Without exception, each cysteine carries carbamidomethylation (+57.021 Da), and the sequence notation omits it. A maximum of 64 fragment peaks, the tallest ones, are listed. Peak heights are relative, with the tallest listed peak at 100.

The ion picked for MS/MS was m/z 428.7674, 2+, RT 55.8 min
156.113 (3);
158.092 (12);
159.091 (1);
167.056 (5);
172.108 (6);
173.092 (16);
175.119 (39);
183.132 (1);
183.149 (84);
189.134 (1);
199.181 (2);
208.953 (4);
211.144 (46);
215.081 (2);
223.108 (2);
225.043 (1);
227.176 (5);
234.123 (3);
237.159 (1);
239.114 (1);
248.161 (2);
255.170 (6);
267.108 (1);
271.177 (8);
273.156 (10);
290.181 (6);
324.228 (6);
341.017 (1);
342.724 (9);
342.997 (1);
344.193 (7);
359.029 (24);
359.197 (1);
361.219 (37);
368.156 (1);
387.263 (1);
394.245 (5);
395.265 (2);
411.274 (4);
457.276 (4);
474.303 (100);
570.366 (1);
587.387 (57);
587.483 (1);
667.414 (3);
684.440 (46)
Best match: TAPLIATR[+14.0157]
Match confidence: strong, 90%
Mods: methylation on R8
Chemical formula: C38H69N11O11
Calculated mass: 855.5178 Da
Matched intensity: 77%
Bond coverage: 6 of 7
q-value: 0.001
Species: Mus musculus
Residues whose order the peaks leave open: T1-A2
Fragment ions:
474.30: y4
183.15: int PL-CO
587.39: y5
211.14: int PL
684.44: y6
361.22: y3
173.09: b2
273.16: y2-NH3
342.72: y6++
344.19: y3-NH3
324.23: int PLI
172.11: y1-NH3
290.18: y2
227.18: int LI
457.28: y4-NH3
667.41: y6-NH3
199.18: int LI-CO
395.27: int APLI
189.13: y1
570.37: y5-NH3

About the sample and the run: Sample source (organism): Mus musculus. Proteins were digested with trypsin. Tandem mass spectra were obtained on Q Exactive by means of HCD fragmentation.